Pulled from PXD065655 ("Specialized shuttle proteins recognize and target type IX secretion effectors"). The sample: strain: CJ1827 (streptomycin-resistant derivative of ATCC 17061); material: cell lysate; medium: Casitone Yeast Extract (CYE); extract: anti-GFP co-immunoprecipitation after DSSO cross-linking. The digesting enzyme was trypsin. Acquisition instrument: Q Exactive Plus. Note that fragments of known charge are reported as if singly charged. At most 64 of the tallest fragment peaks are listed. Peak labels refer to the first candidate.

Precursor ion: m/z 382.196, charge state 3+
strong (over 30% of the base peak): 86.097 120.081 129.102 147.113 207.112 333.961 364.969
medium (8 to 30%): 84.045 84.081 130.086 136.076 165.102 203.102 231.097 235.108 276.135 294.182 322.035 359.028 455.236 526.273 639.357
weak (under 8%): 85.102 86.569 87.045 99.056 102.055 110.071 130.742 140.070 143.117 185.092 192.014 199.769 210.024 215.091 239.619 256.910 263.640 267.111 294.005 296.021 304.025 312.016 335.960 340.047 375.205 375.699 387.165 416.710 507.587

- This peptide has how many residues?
  A total of 10 residues.

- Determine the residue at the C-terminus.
  K = lysine.

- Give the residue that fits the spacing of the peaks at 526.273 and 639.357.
  The step is 113.084; leucine or isoleucine (L/I) has residue mass 113.084 and matches it.

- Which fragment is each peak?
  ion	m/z
y1	147.11
y4	455.24
y5	526.27
y5 2+	263.64
y6	639.36
b2	231.10
y1-H2O	129.10
y1-NH3	130.09
y7-NH3 2+	375.70
a2	203.10
int. FQ	276.14
imm. E-H2O	84.05
imm. K-NH3	84.08
imm. L/I	86.10
imm. E	102.06
imm. H	110.07
imm. F	120.08

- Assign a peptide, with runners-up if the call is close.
  TEFQLAGNHK
ID confidence: confident, 99%

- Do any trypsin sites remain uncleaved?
  None.

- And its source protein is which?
  Glycosyl-hydrolase 97 C-terminal, oligomerisation (SAMN05444388_101742, A0A1M5H8C6), residues 153 to 162.